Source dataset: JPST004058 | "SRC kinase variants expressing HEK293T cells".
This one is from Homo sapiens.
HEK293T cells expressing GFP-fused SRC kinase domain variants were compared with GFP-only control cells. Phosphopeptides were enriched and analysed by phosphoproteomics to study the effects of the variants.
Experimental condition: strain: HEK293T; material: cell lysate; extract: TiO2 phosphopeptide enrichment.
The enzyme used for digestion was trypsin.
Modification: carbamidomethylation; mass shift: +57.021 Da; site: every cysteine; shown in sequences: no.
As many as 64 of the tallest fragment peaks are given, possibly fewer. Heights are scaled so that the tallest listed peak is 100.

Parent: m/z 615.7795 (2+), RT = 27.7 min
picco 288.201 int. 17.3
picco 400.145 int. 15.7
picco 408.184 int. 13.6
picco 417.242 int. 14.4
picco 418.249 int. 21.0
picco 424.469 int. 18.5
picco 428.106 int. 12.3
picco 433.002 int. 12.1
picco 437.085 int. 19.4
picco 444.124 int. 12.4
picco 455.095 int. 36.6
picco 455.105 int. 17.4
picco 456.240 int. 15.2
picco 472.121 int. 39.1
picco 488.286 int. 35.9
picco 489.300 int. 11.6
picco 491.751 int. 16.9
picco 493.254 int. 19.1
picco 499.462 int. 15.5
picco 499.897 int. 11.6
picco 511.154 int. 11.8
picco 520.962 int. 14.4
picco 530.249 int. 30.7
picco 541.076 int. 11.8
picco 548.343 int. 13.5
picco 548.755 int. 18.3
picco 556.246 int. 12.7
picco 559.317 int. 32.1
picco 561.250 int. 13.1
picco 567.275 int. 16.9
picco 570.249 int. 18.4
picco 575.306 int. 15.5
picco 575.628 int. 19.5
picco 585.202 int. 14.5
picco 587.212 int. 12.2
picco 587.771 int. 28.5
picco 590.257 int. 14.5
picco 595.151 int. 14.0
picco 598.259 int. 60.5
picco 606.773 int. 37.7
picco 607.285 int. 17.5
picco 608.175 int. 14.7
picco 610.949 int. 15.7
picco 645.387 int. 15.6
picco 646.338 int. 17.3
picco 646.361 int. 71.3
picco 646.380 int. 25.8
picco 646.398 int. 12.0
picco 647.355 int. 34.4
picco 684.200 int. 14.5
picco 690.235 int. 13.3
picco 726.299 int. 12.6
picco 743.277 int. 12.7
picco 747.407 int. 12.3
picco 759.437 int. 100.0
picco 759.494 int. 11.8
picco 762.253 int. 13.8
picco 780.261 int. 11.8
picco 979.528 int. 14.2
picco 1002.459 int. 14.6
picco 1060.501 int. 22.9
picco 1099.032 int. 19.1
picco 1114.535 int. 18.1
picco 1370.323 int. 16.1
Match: GNGY[Phospho]ISAAELR, 99%
PTMs: phosphorylation on Y4; Calculated mass: 1229.5442 Da; Protein: Calmodulin-1 (CALM1, P0DP23); Position in protein: 97-107; Organism: Homo sapiens; Observed mass: 1229.544 Da
Ions assigned:
picco 288.201 int. 17.3 y2
picco 400.145 int. 15.7 unknown
picco 408.184 int. 13.6 unknown
picco 417.242 int. 14.4 y3
picco 418.249 int. 21.0 unknown
picco 424.469 int. 18.5 unknown
picco 428.106 int. 12.3 unknown
picco 433.002 int. 12.1 unknown
picco 437.085 int. 19.4 unknown
picco 444.124 int. 12.4 a4
picco 455.095 int. 36.6 b4-NH3
picco 455.105 int. 17.4 unknown
picco 456.240 int. 15.2 unknown
picco 472.121 int. 39.1 b4
picco 488.286 int. 35.9 y4
picco 489.300 int. 11.6 unknown
picco 491.751 int. 16.9 unknown
picco 493.254 int. 19.1 unknown
picco 499.462 int. 15.5 unknown
picco 499.897 int. 11.6 unknown
picco 511.154 int. 11.8 unknown
picco 520.962 int. 14.4 unknown
picco 530.249 int. 30.7 y9^2
picco 541.076 int. 11.8 unknown
picco 548.343 int. 13.5 unknown
picco 548.755 int. 18.3 unknown
picco 556.246 int. 12.7 unknown
picco 559.317 int. 32.1 y5
picco 561.250 int. 13.1 unknown
picco 567.275 int. 16.9 unknown
picco 570.249 int. 18.4 unknown
picco 575.306 int. 15.5 unknown
picco 575.628 int. 19.5 unknown
picco 585.202 int. 14.5 b5
picco 587.212 int. 12.2 unknown
picco 587.771 int. 28.5 unknown
picco 590.257 int. 14.5 unknown
picco 595.151 int. 14.0 unknown
picco 598.259 int. 60.5 unknown
picco 606.773 int. 37.7 parent-H2O^2
picco 607.285 int. 17.5 unknown
picco 608.175 int. 14.7 unknown
picco 610.949 int. 15.7 unknown
picco 645.387 int. 15.6 unknown
picco 646.338 int. 17.3 unknown
picco 646.361 int. 71.3 y6
picco 646.380 int. 25.8 unknown
picco 646.398 int. 12.0 unknown
picco 647.355 int. 34.4 unknown
picco 684.200 int. 14.5 unknown
picco 690.235 int. 13.3 unknown
picco 726.299 int. 12.6 unknown
picco 743.277 int. 12.7 b7
picco 747.407 int. 12.3 unknown
picco 759.437 int. 100.0 y7
picco 759.494 int. 11.8 unknown
picco 762.253 int. 13.8 unknown
picco 780.261 int. 11.8 unknown
picco 979.528 int. 14.2 unknown
picco 1002.459 int. 14.6 y8
picco 1060.501 int. 22.9 unknown
picco 1099.032 int. 19.1 unknown
picco 1114.535 int. 18.1 unknown
picco 1370.323 int. 16.1 unknown